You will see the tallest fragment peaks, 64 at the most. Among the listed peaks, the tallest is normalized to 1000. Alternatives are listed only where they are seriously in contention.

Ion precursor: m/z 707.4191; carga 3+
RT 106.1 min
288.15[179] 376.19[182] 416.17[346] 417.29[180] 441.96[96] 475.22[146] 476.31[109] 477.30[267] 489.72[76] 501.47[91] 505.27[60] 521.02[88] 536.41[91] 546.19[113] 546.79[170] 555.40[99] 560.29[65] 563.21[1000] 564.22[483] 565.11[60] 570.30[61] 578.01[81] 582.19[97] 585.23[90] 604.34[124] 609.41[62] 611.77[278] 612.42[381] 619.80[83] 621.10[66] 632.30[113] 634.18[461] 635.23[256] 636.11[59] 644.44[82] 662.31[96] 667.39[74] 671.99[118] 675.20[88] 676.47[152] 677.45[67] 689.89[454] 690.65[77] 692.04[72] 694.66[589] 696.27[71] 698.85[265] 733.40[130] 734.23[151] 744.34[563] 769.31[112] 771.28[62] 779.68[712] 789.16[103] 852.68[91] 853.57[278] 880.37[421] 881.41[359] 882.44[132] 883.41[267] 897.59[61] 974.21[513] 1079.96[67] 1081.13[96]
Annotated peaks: 288.15 -> y2, 416.17 -> y3, 563.21 -> y4, 634.18 -> y5, 733.40 -> y6, 880.37 -> y7, 619.80 -> y11²⁺, 676.47 -> y12²⁺, 585.23 -> b3, 769.31 -> b5, 521.02 -> b8²⁺, 694.66 -> b11²⁺, 744.34 -> b12²⁺, 779.68 -> b13²⁺, 546.19 -> y4-NH3, 667.39 -> y12-H2O²⁺, 555.40 -> b9-H2O²⁺
Likeliest peptide: (+229.16)-NQLLAIASSLFVAFQLR (0.99)
Calculated mass: 2119.2356 Da
Mass error: -0.1 ppm
Explained intensity: 42%
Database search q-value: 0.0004
Protein: Propionyl-CoA carboxylase alpha chain, mitochondrial (PCCA, P05165)
Organism: Homo sapiens
Residues whose order the peaks leave open: N1-L3, L4-A5, A7-S8, S9-L10, L16-R17

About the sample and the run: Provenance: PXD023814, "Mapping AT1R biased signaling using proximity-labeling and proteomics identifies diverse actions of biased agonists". Sample origin: Homo sapiens. Experimental condition: material: cells (streptavidin-enriched proximity-labeled proteins); genotype: doxycycline-inducible AT1R-APEX overexpression; extract: biotin-streptavidin enrichment; method: TMT multiplexed labeling, Orbitrap. The digest was prepared with trypsin. The technique used to fragment the peptides was CID. The fragment scans are low resolution (about ±0.5 m/z).